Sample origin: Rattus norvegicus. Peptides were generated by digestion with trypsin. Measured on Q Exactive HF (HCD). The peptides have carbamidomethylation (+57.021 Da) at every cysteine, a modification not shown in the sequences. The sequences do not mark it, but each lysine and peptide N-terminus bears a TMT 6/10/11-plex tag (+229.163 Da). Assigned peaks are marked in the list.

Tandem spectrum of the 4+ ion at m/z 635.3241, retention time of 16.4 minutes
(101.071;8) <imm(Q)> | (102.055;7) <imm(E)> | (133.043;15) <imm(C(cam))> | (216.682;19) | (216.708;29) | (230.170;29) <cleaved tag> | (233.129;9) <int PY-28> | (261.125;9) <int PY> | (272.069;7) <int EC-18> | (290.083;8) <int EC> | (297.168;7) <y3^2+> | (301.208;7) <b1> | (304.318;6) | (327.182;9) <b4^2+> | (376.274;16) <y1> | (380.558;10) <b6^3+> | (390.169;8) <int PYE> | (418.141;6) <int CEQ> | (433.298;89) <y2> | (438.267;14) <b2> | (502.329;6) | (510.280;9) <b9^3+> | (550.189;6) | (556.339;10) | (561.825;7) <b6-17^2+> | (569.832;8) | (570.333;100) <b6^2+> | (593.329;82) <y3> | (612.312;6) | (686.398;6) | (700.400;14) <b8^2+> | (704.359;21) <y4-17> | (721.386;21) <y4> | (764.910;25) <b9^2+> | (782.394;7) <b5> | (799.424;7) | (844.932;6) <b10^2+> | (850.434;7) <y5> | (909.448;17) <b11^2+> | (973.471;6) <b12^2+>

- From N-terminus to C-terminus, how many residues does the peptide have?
  15 residues.

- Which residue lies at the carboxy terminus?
  K, that is, lysine.

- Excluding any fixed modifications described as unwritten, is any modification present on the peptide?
  Modifications to report: none.

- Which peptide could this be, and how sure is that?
  AHTNEKPYECEQCGK - very strong